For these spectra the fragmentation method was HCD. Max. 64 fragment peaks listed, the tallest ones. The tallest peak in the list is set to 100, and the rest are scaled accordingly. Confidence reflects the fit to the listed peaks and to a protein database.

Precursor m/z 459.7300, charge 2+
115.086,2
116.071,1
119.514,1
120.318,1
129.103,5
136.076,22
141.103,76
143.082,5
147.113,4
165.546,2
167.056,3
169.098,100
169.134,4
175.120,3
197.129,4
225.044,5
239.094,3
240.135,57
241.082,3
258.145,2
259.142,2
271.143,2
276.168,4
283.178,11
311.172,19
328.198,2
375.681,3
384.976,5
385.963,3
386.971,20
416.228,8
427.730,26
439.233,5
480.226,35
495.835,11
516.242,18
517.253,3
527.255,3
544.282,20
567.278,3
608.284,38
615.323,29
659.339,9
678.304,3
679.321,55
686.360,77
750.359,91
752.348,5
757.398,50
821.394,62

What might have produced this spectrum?
PAAAQGM[Oxidation]TR
Chance of being right: 99%

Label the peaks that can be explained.
y1 (175.120), y2 (276.168), y4 (480.226), y5 (608.284), y6 (679.321), y7 (750.359), y7²⁺ (375.681), y8 (821.394), b2 (169.098), b3 (240.135), b4 (311.172), b5 (439.233), y2-NH3 (259.142), y4-CH4SO (416.228), y5-CH4SO (544.282), y6-CH4SO (615.323), y7-CH4SO (686.360), y8-CH4SO (757.398), a2 (141.103), a4 (283.178), precursor-CH4SO²⁺ (427.730), internal-AA-CO (115.086), internal-AA (143.082), internal-AAQ (271.143)

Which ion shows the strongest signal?
The ion b2 gives the peak at m/z 169.098; it corresponds to the first 2 residues (PA), charge 1+.

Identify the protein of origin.
Complexin-4 (CPLX4, Q7Z7G2), residues 34 to 42.

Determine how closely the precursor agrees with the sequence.
The theoretical m/z is 459.7267, which gives an error of +7.1 ppm.